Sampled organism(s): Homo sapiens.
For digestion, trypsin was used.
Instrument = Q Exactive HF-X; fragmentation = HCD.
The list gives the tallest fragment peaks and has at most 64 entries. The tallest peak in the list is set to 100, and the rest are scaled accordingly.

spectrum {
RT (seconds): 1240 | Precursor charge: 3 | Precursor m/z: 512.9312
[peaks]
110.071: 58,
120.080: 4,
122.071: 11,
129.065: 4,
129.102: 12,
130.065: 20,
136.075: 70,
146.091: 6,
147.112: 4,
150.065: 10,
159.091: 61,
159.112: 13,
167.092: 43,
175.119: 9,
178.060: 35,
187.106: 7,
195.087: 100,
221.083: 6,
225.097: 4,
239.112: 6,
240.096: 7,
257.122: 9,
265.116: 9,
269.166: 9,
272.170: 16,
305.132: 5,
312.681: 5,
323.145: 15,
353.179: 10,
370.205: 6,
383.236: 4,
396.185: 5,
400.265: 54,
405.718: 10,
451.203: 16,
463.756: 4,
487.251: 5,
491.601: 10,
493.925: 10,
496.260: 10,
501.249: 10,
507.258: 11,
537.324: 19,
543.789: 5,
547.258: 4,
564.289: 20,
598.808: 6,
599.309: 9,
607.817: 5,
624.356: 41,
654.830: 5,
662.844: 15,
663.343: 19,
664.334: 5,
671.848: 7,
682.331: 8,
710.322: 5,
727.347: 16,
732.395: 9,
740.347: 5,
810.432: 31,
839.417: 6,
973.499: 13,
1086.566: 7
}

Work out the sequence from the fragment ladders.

With a charge of 3+, the precursor at m/z 512.9312 amounts to 1535.772 Da as a neutral molecule.

Take water plus a proton (19.018) as the start and read the y series from the C-terminus:
y1 147.112: +128.094 = K
y3 400.265: +253.153 = a gap that fits P + R (order open)
y4 537.324: +137.059 = H
y5 624.356: +87.032 = S
y6 810.432: +186.076 = W
y7 973.499: +163.067 = Y
y8 1086.566: +113.067 = L/I
Going from the last y ion to the whole peptide (MH+): 450.21 = residues left unassigned

Reading the b ions from the N-terminus, with a proton (1.007) as the start:
b2 195.087: +194.080 = a gap that fits G + H (order open)
b3 323.145: +128.058 = Q
b4 451.203: +128.058 = Q
b5 564.289: +113.086 = L/I
b6 727.347: +163.058 = Y

So far the sequence reads <gap 194.080>QQLYWSH<gap 253.153>K, with masses in place of the unread parts. Each L may be isoleucine.

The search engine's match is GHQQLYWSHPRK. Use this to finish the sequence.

GH weighs 194.080, for the gap of 194.080.
PR weighs 253.154, for the gap of 253.153.
The peptide's calculated mass is 1535.775 Da.

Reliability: very high
Peaks accounted for: y1 = 147.112 | y3 = 400.265 | y4 = 537.324 | y4²⁺ = 269.166 | y5 = 624.356 | y5²⁺ = 312.681 | y6 = 810.432 | y6²⁺ = 405.718 | y7 = 973.499 | y7²⁺ = 487.251 | y8 = 1086.566 | y8²⁺ = 543.789 | y9²⁺ = 607.817 | y10²⁺ = 671.848 | y11³⁺ = 493.925 | b2 = 195.087 | b3 = 323.145 | b4 = 451.203 | b5 = 564.289 | b6 = 727.347 | y1-H2O = 129.102 | y3-NH3 = 383.236 | y9-H2O²⁺ = 598.808 | y9-NH3²⁺ = 599.309 | y10-H2O²⁺ = 662.844 | y10-NH3²⁺ = 663.343 | b3-H2O = 305.132 | b5-NH3 = 547.258 | b6-NH3 = 710.322 | a2 = 167.092 | precursor-NH3³⁺ = 507.258 | int. SH = 225.097 | int. QQ = 257.122 | int. QQL = 370.205 | Imm-H = 110.071 | Imm-Y = 136.075 | Imm-W = 159.091